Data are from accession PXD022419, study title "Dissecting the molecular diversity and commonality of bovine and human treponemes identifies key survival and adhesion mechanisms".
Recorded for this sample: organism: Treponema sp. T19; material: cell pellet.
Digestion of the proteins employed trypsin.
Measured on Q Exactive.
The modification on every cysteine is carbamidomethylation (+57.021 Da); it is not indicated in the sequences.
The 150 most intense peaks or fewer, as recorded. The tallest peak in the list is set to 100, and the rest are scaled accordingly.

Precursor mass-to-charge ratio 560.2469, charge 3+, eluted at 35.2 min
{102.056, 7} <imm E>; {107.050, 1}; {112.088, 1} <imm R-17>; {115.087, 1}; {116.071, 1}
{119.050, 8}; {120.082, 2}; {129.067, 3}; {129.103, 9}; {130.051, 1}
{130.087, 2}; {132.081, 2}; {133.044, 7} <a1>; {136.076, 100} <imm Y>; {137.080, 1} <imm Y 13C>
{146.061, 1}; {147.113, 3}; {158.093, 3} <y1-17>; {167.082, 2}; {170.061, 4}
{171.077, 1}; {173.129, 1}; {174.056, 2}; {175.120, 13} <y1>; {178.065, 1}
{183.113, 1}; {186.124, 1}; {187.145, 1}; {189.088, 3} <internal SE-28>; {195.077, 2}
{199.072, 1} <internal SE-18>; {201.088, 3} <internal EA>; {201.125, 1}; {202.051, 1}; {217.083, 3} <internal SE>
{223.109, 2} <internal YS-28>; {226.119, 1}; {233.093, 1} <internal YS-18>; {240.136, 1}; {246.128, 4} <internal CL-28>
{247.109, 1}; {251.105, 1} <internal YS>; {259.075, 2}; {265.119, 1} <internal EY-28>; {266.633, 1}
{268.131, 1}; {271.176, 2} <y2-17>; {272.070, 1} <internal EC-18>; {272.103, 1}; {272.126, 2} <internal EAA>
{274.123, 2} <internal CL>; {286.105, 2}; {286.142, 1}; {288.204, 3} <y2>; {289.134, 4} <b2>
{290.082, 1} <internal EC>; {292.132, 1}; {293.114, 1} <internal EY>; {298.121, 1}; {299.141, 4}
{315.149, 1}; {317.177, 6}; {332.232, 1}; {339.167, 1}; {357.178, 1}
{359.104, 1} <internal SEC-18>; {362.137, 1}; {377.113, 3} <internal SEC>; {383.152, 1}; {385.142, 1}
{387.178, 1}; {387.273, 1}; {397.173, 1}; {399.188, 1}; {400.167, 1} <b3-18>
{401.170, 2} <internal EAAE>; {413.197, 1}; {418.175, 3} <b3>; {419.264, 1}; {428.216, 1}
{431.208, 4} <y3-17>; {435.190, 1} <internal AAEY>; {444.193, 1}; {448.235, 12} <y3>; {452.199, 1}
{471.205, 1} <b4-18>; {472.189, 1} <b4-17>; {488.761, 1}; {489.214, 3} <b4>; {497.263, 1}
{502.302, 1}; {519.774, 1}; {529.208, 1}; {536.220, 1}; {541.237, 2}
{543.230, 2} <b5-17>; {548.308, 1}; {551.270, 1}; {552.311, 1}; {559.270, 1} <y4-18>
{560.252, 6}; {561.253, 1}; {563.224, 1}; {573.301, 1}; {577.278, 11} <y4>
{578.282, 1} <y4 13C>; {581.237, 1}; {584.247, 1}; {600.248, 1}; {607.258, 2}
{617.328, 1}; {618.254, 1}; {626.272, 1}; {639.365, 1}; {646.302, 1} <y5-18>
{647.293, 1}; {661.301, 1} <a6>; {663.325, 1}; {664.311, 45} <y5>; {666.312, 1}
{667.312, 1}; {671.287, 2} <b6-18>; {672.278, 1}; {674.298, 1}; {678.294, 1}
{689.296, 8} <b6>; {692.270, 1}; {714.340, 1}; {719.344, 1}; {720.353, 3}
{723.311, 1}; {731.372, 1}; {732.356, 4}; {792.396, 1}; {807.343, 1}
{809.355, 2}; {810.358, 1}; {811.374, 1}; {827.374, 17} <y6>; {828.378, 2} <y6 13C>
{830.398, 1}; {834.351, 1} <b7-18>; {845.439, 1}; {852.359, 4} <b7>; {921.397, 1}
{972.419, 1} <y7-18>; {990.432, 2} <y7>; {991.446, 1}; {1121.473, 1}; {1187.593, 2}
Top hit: CKEAAEYYSECLR
Confidence in the match: 99%
Modified residues: only the fixed ones | Elemental formula: C70H107N19O25S2 | Monoisotopic mass: 1677.7127 Da | Precursor mass error: +3.7 ppm | Bonds covered: 10 of 12 | Protein: Tetratricopeptide repeat protein (HMPREF9195_00105, A0AA87NNY9) | Location: 86-98 | Observed mass: 1677.719 Da | Residues whose order the peaks leave open: C1-K2, A5-E6